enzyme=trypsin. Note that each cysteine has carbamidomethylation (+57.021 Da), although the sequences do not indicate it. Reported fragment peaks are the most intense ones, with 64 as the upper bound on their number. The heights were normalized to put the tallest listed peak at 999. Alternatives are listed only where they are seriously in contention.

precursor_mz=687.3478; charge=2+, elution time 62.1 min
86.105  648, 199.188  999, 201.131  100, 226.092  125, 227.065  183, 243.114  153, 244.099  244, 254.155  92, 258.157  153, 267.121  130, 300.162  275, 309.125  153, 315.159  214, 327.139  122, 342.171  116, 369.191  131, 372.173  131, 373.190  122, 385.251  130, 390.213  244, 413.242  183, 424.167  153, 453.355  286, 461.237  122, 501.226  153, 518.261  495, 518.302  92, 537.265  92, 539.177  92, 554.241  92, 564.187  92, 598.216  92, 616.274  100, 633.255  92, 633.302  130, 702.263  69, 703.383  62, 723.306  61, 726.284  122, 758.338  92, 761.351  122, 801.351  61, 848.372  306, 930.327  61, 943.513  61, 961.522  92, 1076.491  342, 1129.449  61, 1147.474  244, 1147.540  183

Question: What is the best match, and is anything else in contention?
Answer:
- IIADLSQDGANEK, probability 99%

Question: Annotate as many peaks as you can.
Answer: 372.173 [y7-H2O²⁺], 413.242 [b4], 461.237 [y4], 501.226 [y5-NH3], 518.261 [y5], 761.351 [y7], 848.372 [y8], 1076.491 [y10], 1147.540 [y11]

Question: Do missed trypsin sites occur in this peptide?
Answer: Zero.

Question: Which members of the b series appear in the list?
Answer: b4.